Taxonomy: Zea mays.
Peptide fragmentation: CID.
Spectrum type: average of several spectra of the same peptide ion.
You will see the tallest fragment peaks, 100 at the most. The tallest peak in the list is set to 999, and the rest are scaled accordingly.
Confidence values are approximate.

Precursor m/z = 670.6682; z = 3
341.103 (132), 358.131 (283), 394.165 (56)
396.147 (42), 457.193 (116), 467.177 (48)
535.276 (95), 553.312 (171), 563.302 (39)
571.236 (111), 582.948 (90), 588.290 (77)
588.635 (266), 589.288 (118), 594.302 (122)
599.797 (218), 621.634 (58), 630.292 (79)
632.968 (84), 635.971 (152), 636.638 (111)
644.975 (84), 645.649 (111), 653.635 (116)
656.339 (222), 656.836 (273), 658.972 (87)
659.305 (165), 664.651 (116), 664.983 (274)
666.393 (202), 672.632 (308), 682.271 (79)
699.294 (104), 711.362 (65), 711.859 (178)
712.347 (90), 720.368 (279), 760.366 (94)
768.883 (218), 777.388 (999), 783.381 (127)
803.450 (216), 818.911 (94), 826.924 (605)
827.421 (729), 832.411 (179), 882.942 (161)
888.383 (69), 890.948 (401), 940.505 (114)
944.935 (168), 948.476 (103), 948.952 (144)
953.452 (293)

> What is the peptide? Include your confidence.
NDQVNQLEEHHIHQIR 0.99

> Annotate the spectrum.
m/z 553.312: y(4)
m/z 666.393: y(5)
m/z 803.450: y(6)
m/z 940.505: y(7)
m/z 535.276: y(8)(2+)
m/z 599.797: y(9)(2+)
m/z 656.339: y(10)(2+)
m/z 720.368: y(11)(2+)
m/z 777.388: y(12)(2+)
m/z 826.924: y(13)(2+)
m/z 890.948: y(14)(2+)
m/z 594.302: y(14)(3+)
m/z 358.131: b(3)
m/z 457.193: b(4)
m/z 571.236: b(5)
m/z 699.294: b(6)
m/z 711.362: y(11)-H2O(2+)
m/z 711.859: y(11)-NH3(2+)
m/z 341.103: b(3)-NH3
m/z 682.271: b(6)-NH3
m/z 664.651: prec-H2O(3+)
m/z 664.983: prec-NH3(3+)
m/z 396.147: int. EEH
m/z 656.836: y(10)(2+) iso1
m/z 827.421: y(13)(2+) iso1